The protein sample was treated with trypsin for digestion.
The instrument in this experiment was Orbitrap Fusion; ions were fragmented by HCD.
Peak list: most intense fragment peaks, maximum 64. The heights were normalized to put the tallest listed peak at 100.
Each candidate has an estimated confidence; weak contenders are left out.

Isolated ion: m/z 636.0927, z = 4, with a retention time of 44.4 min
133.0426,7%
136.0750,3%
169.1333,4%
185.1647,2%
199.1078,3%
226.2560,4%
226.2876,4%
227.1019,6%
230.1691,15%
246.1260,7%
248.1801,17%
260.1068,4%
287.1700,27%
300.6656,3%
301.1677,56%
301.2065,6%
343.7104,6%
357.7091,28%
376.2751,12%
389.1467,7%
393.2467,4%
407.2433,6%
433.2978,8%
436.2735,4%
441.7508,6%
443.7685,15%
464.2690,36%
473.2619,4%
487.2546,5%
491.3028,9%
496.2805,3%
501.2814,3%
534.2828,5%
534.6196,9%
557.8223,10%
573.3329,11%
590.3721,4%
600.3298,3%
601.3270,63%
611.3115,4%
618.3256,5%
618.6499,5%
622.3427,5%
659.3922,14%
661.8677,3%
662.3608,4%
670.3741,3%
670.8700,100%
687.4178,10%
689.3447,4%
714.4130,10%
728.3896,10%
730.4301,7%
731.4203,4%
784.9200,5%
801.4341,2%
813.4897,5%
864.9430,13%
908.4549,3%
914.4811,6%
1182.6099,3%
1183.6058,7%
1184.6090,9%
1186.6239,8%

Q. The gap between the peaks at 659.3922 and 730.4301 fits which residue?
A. The match is alanine (A): gap 71.0379, residue mass 71.0371.

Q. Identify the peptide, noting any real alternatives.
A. [TMT6plex]-AYHLVC[Carbamidomethyl]LDPELDRAPEGK[TMT6plex]
Certainty: 99%

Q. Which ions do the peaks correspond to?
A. imm(C(cam)) = 133.0426, imm(Y) = 136.0750, int(PE-CO) = 199.1078, int(PE) = 227.1019, whole tag = 230.1691, int(VC[Carbamidomethyl]) = 260.1068, b3++ = 301.1677, b1 = 301.2065, b4++ = 357.7091, y1 = 376.2751, int(C[Carbamidomethyl]LD) = 389.1467, b5++ = 407.2433, y2 = 433.2978, a2 = 436.2735, y6++ = 443.7685, b2 = 464.2690, b6++ = 487.2546, y7++ = 501.2814, y8++ = 557.8223, a3 = 573.3329, b3 = 601.3270, int(PELDR) = 611.3115, y9++ = 622.3427, y4 = 659.3922, y10-H2O++ = 661.8677, y10-NH3++ = 662.3608, y10++ = 670.8700, b4 = 714.4130, y11++ = 728.3896, y5 = 730.4301, y12++ = 784.9200, b5 = 813.4897, y13++ = 864.9430, y14++ = 914.4811, b8-H2O = 1183.6058, b8-H2O isotope = 1184.6090